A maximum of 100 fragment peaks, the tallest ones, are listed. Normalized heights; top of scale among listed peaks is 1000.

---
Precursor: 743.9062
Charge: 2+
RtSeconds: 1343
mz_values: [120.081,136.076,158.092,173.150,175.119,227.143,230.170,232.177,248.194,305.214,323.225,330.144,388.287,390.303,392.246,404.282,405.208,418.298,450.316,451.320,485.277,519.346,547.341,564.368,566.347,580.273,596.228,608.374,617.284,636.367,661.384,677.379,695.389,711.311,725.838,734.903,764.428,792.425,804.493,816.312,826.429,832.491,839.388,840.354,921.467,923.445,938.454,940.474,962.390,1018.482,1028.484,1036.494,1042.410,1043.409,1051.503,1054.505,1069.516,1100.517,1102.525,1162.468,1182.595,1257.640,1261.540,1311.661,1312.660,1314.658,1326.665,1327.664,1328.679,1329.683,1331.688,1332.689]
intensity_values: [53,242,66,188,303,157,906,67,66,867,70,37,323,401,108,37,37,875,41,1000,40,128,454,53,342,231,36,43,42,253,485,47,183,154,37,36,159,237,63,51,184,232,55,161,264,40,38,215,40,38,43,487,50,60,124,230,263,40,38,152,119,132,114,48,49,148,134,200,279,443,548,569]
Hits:
* [TMTpro]-IENMEDK[TMTpro], 99%
Elemental formula: C51[13C]14H109N11[15N]4O21S | Calculated mass: 1485.7994 Da | Bond coverage: 6 of 6 | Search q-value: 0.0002 | Species: Mus musculus | Precursor neutral mass: 1485.798 Da
Fragment matches:
305.214: cleaved tag
390.303: a1
405.208: y4-NH3(2+)
418.298: b1
451.320: y1
519.346: a2
547.341: b2
566.347: y2
661.384: b3
677.379: y3-H2O
695.389: y3
734.903: precursor-H2O(2+)
764.428: a4
792.425: b4
826.429: y4
921.467: b5
923.445: y5-NH3
940.474: y5
1018.482: b6-H2O
1036.494: b6
1051.503: y6-H2O
1069.516: y6
Apparently also in the isolation window: [TMTpro]-SPFPVHVAEAC[Carbamidomethyl]NPNAC[Carbamidomethyl]R, 3+, precursor 744.03. Ions: y1 175.119, y5 617.284, b3 636.367, b5 832.491, y8 962.390, y10 1162.468, y11 1261.540

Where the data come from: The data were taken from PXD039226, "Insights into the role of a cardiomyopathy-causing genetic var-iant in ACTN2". The sample was prepared from Mus musculus. Experimental condition: strain: C57BL/6J; material: embryonic heart ventricle; time: embryonic day 15.5; multiplexed genotypes: wild type and homozygous Actn2 p.Met228Thr (6 each). The proteins had been digested by trypsin. Instrument: Q Exactive HF.